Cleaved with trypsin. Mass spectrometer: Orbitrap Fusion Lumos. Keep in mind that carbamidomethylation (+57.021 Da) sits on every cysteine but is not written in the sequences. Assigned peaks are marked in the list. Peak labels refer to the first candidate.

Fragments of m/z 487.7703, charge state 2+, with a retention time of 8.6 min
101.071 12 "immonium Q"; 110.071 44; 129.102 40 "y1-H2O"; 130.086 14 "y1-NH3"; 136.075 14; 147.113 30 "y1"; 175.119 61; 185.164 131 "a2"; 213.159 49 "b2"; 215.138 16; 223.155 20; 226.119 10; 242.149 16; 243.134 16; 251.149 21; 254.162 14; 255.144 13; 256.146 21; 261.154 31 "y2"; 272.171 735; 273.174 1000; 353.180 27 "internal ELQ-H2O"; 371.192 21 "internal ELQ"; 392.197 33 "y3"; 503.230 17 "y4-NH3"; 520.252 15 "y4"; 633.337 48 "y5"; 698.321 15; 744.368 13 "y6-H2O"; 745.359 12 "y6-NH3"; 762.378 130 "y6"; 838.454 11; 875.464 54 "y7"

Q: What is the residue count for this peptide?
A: It has 8 residues.

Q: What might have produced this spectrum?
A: VLELQMNK
Chance of being right: 99%
Not ruled out: nothing close

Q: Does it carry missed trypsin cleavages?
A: No missed cleavages.

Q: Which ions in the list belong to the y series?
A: y1, y2, y3, y4, y5, y6 and y7.

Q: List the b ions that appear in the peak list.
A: b2.

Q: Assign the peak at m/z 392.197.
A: Peak at m/z 392.197, assigned y3: the last 3 residues (MNK), charge 1+.